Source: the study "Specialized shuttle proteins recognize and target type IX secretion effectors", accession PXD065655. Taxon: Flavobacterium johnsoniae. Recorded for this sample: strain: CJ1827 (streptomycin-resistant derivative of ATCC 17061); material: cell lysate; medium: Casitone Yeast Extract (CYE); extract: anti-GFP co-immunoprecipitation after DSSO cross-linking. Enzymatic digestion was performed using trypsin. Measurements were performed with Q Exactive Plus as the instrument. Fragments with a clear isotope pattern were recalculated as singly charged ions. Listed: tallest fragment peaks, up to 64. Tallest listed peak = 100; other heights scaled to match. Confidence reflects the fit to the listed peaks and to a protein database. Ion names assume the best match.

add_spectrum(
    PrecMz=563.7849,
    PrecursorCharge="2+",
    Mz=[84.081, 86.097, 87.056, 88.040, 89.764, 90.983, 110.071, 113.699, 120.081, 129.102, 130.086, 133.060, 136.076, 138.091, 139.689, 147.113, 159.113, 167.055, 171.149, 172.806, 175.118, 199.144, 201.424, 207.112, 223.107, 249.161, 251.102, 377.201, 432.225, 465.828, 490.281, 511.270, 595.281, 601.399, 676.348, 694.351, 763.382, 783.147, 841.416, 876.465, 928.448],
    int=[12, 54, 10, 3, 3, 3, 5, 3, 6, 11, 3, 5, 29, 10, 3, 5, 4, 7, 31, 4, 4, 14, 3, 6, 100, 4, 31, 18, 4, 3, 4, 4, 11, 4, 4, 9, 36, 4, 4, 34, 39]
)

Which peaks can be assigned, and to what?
{"y(1)": 147.113, "y(3)": 377.201, "y(4)": 490.281, "y(6)": 676.348, "y(7)": 763.382, "y(8)": 876.465, "b(2)": 251.102, "y(1)-H2O": 129.102, "y(1)-NH3": 130.086, "a(2)": 223.107, "K-NH3 immonium": 84.081, "L/I immonium": 86.097, "D immonium": 88.040, "Y immonium": 136.076}

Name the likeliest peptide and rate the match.
SYLSDAITEK [very strong]